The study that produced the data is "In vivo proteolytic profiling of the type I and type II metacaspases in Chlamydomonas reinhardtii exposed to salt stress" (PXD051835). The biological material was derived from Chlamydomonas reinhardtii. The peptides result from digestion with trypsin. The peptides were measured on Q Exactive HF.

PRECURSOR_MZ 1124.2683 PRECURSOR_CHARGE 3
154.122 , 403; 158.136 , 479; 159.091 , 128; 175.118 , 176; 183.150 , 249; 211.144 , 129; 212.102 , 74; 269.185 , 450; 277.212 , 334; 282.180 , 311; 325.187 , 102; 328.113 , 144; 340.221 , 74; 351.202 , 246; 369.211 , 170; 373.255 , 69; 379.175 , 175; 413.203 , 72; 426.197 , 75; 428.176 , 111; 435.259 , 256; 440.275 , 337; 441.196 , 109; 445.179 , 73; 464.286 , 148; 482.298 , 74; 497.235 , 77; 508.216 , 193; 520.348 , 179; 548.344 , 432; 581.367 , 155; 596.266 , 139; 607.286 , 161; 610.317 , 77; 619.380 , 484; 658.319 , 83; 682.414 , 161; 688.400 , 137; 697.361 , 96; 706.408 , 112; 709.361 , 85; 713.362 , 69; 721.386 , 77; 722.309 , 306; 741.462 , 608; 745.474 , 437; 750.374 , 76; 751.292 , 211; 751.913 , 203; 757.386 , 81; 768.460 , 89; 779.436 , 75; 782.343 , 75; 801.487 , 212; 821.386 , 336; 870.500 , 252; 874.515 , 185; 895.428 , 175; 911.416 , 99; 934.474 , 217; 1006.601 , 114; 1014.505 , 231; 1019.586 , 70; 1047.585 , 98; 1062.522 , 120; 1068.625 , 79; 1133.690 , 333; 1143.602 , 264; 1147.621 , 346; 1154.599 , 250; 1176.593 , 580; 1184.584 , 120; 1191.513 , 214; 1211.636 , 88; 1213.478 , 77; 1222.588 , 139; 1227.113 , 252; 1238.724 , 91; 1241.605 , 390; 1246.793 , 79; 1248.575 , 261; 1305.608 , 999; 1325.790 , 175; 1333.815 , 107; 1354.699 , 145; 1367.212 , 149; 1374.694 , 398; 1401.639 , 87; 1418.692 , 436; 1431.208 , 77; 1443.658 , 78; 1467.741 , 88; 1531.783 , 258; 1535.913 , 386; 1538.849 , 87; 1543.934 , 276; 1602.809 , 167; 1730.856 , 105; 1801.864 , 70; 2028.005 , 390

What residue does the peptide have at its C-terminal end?
R = arginine.

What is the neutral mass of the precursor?
The calculation (m/z − 1.00728) × 3 returns 3369.783 Da.

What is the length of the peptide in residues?
32 residues.

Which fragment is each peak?
ion	m/z
y1	175.118
y3	379.175
y4	508.216
y5	607.286
y6	722.309
y7	821.386
y9	1062.522
y11	1248.575
y12	1305.608
y13	1418.692
y14	1531.783
y15	1602.809
y16	1730.856
y19	2028.005
y19^2	1014.505
y22^2	1176.593
y23^2	1227.113
b4	435.259
b5	548.344
b6	619.380
b7	706.408
y11-CH4SO	1184.584
y12-CH4SO	1241.605
y13-CH4SO	1354.699
y14-H2O^2	757.386
b7-H2O	688.400
b8-H2O	801.487
b13-H2O	1325.790
a5	520.348
int(PLA)	282.180
int(PNL)	325.187
int(PLAS)	369.211
int(PEAQ)	426.197
int(PLASL)	482.298
int(PEAQA)	497.235
int(PLASLV)	581.367
int(PEAQAL)	610.317

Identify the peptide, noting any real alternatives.
[Gln->pyro-Glu]-QLIPLASLVTPNLPEAQALLGGEQIVDVEGM[Oxidation]R
ID confidence: near certain, 99%

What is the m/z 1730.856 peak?
The ion y16 gives the peak at m/z 1730.856; it corresponds to the last 16 residues (QALLGGEQIVDVEGMR), charge 1+.

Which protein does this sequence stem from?
thiamine phosphate synthase (CHLRE_08g365600v5, A0A2K3DGU0), residues 745 to 776.

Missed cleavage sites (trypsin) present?
No missed cleavages.